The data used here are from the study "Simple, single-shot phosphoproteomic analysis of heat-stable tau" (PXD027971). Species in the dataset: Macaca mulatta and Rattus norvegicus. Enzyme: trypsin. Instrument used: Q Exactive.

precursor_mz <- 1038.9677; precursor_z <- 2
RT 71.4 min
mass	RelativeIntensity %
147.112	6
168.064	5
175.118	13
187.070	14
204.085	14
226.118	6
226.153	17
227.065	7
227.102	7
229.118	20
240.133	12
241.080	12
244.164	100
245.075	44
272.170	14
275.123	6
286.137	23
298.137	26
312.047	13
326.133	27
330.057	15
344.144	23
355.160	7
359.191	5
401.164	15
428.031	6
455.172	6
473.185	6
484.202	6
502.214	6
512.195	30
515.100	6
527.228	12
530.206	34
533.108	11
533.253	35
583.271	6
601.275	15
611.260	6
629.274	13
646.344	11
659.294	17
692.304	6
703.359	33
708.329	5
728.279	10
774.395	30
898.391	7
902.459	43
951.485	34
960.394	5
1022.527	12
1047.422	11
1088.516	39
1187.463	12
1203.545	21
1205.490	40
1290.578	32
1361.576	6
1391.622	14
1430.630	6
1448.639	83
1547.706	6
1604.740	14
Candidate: EDVEGVGTSDGEGAAGLSSDPK
Probability correct: 0.99
PTMs: none | Elemental formula: C83H133N23O39 | Calculated monoisotopic mass: 2075.9131 Da | Precursor mass error: +3.7 ppm | Bond coverage: 17 of 21 | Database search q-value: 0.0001 | Source protein: Anaphase-promoting complex subunit CDC26 (Cdc26, Q6YDN7) | Protein positions: 34-55 | Residues the ladder does not order: E1-D2, G11-E12, G13-A14
Matched peaks: 244.16 -> y2, 1448.64 -> y16, 245.08 -> b2, 902.46 -> y10, 1088.52 -> y12, 533.25 -> y5, 530.21 -> b5, 703.36 -> y7, 1290.58 -> y14, 512.20 -> b5-H2O, 774.40 -> y8, 326.13 -> b3-H2O, 286.14 -> internal VEG, 344.14 -> b3, 1203.55 -> y13, 229.12 -> internal VE, 226.15 -> y2-H2O, 601.28 -> a6, 401.16 -> internal DVEG, 1391.62 -> y15, 1604.74 -> y18, 187.07 -> internal EG, 629.27 -> b6, 646.34 -> y6, 227.07 -> b2-H2O, 1430.63 -> y16-H2O, 473.19 -> b4, 455.17 -> b4-H2O, 611.26 -> b6-H2O, 147.11 -> y1, 1547.71 -> y17, 502.21 -> a5, 359.19 -> y3